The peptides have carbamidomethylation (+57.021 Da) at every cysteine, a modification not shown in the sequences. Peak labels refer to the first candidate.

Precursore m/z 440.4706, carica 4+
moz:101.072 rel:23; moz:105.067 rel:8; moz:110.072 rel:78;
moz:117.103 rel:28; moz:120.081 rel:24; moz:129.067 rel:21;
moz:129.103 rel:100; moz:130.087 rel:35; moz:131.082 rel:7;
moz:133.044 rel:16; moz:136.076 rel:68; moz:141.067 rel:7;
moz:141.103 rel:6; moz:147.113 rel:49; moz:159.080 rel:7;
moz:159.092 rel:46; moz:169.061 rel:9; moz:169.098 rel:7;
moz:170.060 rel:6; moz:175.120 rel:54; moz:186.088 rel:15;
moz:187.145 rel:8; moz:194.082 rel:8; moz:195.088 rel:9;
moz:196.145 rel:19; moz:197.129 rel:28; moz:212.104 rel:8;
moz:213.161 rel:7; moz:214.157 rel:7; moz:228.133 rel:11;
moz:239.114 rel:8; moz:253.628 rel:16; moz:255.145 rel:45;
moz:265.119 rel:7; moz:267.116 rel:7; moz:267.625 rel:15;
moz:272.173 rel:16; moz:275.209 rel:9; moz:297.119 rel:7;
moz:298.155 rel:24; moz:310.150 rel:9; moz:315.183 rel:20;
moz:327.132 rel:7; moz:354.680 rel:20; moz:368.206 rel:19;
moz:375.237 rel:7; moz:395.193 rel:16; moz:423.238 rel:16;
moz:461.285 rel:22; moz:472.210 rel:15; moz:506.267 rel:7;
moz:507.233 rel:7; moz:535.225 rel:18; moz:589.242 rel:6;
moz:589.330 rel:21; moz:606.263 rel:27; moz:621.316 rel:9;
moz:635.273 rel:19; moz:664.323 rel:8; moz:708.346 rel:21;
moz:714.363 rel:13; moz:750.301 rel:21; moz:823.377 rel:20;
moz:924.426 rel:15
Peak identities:
ion	m/z
immonium Q	101.072
immonium H	110.072
y1-H2O	129.103
y1-NH3	130.087
immonium C(cam)	133.044
y1	147.113
immonium W	159.092
b2	228.133
y2	275.209
internal THA	310.150
y5++	354.680
internal THAL	423.238
y3	461.285
y4	621.316
y5	708.346
y6	823.377
y7	924.426
Shortlist:
* VQGQTHALTDSCWKK, 0.99
Formula: C75H119N23O24S
Share of listed intensity explained: 40%
Cleavages seen: 8 of 14
Measured neutral mass: 1757.853 Da
Order not shown by the fragments: V1-Q2, G3-L8

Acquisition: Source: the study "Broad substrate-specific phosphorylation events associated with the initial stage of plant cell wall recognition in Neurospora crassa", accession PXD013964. The sample was sourced from Neurospora crassa. Protein digestion was performed with trypsin. Spectra from Q Exactive.